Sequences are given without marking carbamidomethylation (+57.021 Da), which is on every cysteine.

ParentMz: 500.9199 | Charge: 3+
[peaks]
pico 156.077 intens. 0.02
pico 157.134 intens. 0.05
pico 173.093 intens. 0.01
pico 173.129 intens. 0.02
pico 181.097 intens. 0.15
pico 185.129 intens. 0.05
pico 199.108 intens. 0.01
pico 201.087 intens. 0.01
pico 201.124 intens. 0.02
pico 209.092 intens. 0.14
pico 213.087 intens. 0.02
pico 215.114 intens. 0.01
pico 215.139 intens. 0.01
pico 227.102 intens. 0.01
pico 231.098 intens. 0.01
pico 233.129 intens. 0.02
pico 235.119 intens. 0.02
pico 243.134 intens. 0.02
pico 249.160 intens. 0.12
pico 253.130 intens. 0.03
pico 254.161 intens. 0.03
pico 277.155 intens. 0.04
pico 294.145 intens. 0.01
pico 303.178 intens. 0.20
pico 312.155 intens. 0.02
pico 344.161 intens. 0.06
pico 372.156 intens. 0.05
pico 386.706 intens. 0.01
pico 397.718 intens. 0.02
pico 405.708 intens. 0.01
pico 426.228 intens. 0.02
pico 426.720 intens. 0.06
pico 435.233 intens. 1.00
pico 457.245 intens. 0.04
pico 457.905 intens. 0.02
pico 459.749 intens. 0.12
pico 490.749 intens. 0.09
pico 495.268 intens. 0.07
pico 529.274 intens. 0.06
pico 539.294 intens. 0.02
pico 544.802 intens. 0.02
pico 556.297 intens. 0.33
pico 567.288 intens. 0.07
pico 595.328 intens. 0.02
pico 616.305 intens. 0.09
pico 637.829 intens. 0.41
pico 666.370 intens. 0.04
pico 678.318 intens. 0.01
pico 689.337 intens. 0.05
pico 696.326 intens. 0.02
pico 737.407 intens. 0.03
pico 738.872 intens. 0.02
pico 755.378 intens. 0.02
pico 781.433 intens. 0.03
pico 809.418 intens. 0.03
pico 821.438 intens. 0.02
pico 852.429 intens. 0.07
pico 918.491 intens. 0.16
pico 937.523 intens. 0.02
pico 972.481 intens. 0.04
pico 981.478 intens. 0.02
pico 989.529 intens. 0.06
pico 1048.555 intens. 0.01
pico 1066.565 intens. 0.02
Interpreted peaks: 173.093 internal-EA-CO, 199.108 a2, 201.087 internal-EA, 209.092 b2-H2O, 215.114 y2-NH3, 215.139 internal-LE-CO, 227.102 b2, 243.134 internal-LE, 249.160 internal-YL-CO, 254.161 internal-PR, 277.155 internal-YL, 303.178 y3, 372.156 b3-H2O, 386.706 y7(2+), 426.228 y8-H2O(2+), 426.720 y8-NH3(2+), 435.233 y8(2+), 457.905 y12(3+), 490.749 y9-H2O(2+), 529.274 y5, 556.297 y10(2+), 567.288 internal-PRSPE, 616.305 y6, 637.829 y11(2+), 755.378 y7-NH3, 852.429 y8-NH3, 972.481 b8, 981.478 y9-NH3
Sequences that fit:
* EPYLEPRSPEARG: very high
Calculated mass: 1499.7369 Da | Matched intensity: 69% | Bonds covered: 8 of 12 | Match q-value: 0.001 | Protein match: Torsin-3A (Tor3a, Q9ER38) | Protein positions: 237-249 | Species: Mus musculus | Neutral mass: 1499.738 Da

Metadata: Proteolytic digestion was not part of the sample preparation. The instrument used was Q Exactive.